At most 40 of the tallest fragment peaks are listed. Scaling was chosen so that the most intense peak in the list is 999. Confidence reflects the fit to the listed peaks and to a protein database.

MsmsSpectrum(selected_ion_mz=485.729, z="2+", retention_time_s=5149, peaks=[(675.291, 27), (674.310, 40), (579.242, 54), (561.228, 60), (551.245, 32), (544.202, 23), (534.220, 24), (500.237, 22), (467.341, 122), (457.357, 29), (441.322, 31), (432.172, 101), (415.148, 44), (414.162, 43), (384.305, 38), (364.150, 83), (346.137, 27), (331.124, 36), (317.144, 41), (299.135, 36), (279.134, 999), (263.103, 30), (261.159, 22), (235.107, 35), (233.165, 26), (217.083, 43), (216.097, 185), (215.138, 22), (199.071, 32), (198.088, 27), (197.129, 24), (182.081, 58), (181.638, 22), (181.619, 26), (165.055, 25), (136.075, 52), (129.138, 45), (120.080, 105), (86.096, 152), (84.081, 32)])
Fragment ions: y1 +Y = 182.081, y2 +P = 279.134, b2 +TN = 216.097, b3 +T = 317.144, b4 +D = 432.172, b5 +F = 579.242, b2-H2O = 198.088, b2-NH3 = 199.071, b3-H2O = 299.135, b4-H2O = 414.162, b4-NH3 = 415.148, b5-H2O = 561.228, b6-H2O = 674.310, b6-NH3 = 675.291, a5 = 551.245, int TD = 217.083, int FL-CO = 233.165, int DF-CO = 235.107, int FL = 261.159, int DF = 263.103, int NTD = 331.124, int TDF-H2O = 346.137, int TDF = 364.150, Imm-L/I = 86.096, Imm-F = 120.080, Imm-Y = 136.075
Call: TNTDFLPY
Certainty: secure
Chemical formula: C45H63N9O15
Theoretical neutral mass: 969.4444 Da
Backbone bonds with an ion: 6 of 7
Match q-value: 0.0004
Species: Arabidopsis thaliana
Precursor neutral mass: 969.443 Da
Order not shown by the fragments: T1-N2

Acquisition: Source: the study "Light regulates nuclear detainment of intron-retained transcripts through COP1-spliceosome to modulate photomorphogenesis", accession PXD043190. The origin of the sample is Arabidopsis thaliana. Sample details: genotype: DCS2 overexpression (YFP tag); treatment: immunoprecipitation bait DCS2 (YFP tag). Cleavage enzyme: trypsin. Fragment spectra were generated by HCD and measured on Orbitrap Fusion.